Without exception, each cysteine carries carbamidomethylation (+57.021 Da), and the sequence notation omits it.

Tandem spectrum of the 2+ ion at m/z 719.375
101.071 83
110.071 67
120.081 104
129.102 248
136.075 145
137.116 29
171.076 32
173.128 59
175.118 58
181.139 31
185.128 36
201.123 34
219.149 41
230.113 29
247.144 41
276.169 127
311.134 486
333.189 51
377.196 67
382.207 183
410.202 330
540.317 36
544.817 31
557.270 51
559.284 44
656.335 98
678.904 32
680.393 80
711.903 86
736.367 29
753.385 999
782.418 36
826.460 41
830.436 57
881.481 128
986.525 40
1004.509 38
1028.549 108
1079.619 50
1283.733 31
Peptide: (-17.03)-QAQVFKPPPEGTR, 99%
PTMs: cyclisation to pyroglutamate on the N-terminus | Molecular formula: C65H100N18O19 | Intensity explained: 71% | From protein: Probable ATP-dependent RNA helicase DHX37 (DHX37, Q8IY37) | Location: 602-614 | Precursor neutral mass: 1436.735 Da
Peak identities: 101.071 (imm. Q) | 120.081 (imm. F) | 175.118 (y1) | 219.149 (VF-CO internal) | 247.144 (VF internal) | 276.169 (y2) | 311.134 (b3) | 333.189 (y3) | 377.196 (y7^2) | 382.207 (a4) | 410.202 (b4) | 557.270 (b5) | 559.284 (y5) | 656.335 (y6) | 736.367 (y7-NH3) | 753.385 (y7) | 782.418 (b7) | 881.481 (y8) | 1028.549 (y9)

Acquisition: The sample derives from Homo sapiens. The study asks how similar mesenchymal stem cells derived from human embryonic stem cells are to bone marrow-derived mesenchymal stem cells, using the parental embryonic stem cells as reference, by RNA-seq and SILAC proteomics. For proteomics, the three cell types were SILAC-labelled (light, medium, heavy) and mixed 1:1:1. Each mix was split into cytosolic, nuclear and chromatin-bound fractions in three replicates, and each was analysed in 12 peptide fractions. Sample details: material: cultured cells; method: SILAC triplex (light, medium, heavy), Q Exactive HCD DDA; mixed cell types: embryonic stem cells, embryonic stem cell-derived MSC, bone marrow-derived MSC; extract: chromatin-bound protein fraction; fraction: 12. Proteins were digested with trypsin. MS/MS fragmentation: HCD.